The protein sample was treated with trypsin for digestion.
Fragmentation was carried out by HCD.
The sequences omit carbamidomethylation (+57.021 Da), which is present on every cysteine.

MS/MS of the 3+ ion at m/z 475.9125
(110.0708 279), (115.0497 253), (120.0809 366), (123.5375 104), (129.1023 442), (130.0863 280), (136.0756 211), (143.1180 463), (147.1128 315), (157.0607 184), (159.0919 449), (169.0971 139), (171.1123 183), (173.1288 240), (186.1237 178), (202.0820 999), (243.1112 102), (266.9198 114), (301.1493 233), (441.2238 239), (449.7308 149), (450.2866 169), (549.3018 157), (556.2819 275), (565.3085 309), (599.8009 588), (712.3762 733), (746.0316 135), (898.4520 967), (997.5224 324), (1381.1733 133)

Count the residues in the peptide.
A total of 12 residues.

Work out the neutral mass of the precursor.
1424.716 Da, obtained as 3 × (m/z − 1.00728).

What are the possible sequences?
GGLSNVWFDRFK [0.85]; else GGISNVWFDRFK [0.10]
These differ only by I and L, which have the same mass.

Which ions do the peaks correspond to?
  115.0497 b2
  120.0809 F immonium
  129.1023 y1-H2O
  130.0863 y1-NH3
  143.1180 internal GL-CO
  147.1128 y1
  159.0919 W immonium
  171.1123 internal GL
  202.0820 internal SN
  301.1493 internal SNV
  449.7308 y6++
  450.2866 y3
  556.2819 y8++
  565.3085 y4
  599.8009 y9++
  712.3762 y5
  898.4520 y6
  997.5224 y7

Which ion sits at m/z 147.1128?
You are looking at y1 at m/z 147.1128, which corresponds to the last residue (K), charge 1+.

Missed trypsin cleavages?
Missed cleavage count: 1; located after R10.

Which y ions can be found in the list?
y1, y3, y4, y5, y6, y7, y8 and y9.